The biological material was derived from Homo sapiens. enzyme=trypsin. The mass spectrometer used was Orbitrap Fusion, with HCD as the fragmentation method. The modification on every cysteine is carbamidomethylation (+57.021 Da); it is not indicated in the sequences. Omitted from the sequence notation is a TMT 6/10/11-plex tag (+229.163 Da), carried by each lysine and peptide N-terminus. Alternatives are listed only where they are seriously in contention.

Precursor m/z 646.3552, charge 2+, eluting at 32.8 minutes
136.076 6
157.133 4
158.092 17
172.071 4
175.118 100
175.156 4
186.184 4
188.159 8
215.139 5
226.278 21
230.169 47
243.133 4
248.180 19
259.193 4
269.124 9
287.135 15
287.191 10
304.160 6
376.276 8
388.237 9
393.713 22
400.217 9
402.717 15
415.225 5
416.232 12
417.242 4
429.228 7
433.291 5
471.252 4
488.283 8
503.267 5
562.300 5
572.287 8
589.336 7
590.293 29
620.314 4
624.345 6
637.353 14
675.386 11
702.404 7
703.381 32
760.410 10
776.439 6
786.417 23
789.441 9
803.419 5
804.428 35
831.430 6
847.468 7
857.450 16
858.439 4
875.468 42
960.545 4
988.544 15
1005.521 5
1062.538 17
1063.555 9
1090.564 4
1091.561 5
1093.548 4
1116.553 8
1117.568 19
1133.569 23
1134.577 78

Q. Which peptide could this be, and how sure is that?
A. {"GESSLTALER": "99%"}

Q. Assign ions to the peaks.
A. 158.092 y1-NH3+, 175.118 y1+, 215.139 int. LT, 230.169 whole tag, 243.133 int. LE, 259.193 a1+, 287.135 y2-NH3+, 287.191 b1+, 304.160 y2+, 388.237 a2+, 400.217 y3-NH3+, 416.232 b2+, 417.242 y3+, 471.252 y4-NH3+, 488.283 y4+, 503.267 b3+, 562.300 a4+, 572.287 b4-H2O+, 589.336 y5+, 590.293 b4+, 637.353 p-H2O++, 675.386 a5+, 702.404 y6+, 703.381 b5+, 786.417 b6-H2O+, 789.441 y7+, 804.428 b6+, 847.468 a7+, 857.450 b7-H2O+, 875.468 b7+, 988.544 b8+, 1005.521 y9+

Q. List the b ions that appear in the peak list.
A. b1, b2, b3, b4, b5, b6, b7 and b8.

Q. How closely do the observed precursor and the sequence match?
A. The m/z should be 646.3564 in theory, so the error is -1.8 ppm.